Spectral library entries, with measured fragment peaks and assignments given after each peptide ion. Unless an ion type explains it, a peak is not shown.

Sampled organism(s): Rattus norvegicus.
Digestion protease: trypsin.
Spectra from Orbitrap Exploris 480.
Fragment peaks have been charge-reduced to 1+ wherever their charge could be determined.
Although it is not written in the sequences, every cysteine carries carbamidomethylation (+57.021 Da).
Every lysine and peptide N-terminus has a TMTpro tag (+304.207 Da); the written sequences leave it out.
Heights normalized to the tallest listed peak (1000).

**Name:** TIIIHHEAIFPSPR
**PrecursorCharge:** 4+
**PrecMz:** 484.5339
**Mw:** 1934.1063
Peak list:
110.0708 | 405 = H immonium
120.0803 | 1000 = F immonium
175.1184 | 94 = y1
185.0917 | 48 = PS internal
228.6314 | 166 = y4^2+
255.1446 | 131 = y2-17
267.1083 | 69 = HE internal
272.1713 | 85 = y2
275.1246 | 38 = HH internal
305.2139 | 69 = tag ion
320.1342 | 69 = HEA-18 internal
338.1455 | 47 = HEA internal
359.2031 | 123 = y3
406.2616 | 76 = b1
438.2450 | 100 = y4-18
456.2555 | 783 = y4
519.3455 | 130 = b2
632.4302 | 205 = b3
745.5126 | 278 = b4
882.5708 | 349 = b5
1019.6294 | 151 = b6
1120.6790 | 83 = a7
1148.6721 | 559 = b7
1219.7085 | 666 = b8
Estimated confidence: 99%

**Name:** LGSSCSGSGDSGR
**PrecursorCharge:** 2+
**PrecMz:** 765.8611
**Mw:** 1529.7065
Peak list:
175.1188 | 108 = y1
215.1133 | 13 = y2-17
302.1449 | 39 = y3-17
305.2141 | 72 = tag ion
319.1721 | 521 = y3
390.3031 | 57 = a1
418.2980 | 106 = b1
475.3209 | 22 = b2
562.3476 | 14 = b3
631.3727 | 16 = b4-18
635.2753 | 29 = y7
756.8517 | 43 = prec-18^2+
969.3654 | 17 = y10
1040.5038 | 29 = b8
1056.3958 | 28 = y11
1113.4214 | 142 = y12
1212.5455 | 34 = b10
1530.7104 | 1000 = prec
Estimated confidence: 99%

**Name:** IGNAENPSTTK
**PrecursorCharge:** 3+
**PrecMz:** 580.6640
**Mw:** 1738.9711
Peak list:
157.0967 | 232 = PS-28 internal
167.0810 | 144 = PS-18 internal
185.0916 | 159 = PS internal
305.2134 | 350 = tag ion
361.7210 | 174 = y4-18^2+
390.3034 | 143 = a1
418.2975 | 639 = b1
419.2546 | 355 = y5^2+
451.3190 | 567 = y1
475.3195 | 257 = b2
552.3660 | 670 = y2
561.3664 | 111 = a3
589.3619 | 1000 = b3
653.4137 | 541 = y3
660.3980 | 573 = b4
740.4458 | 538 = y4
761.4423 | 176 = a5
789.4396 | 575 = b5
837.4977 | 129 = y5
903.4816 | 609 = b6
Estimated confidence: 99%

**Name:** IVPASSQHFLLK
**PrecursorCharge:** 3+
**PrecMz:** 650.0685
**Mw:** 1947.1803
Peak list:
110.0710 | 1000 = H immonium
305.2141 | 328 = tag ion
418.2980 | 254 = b1
451.3201 | 339 = y1
517.3665 | 399 = b2
545.3445 | 92 = y6^2+
677.4879 | 160 = y3
824.5589 | 120 = y4
987.5773 | 122 = b7
Estimated confidence: 99%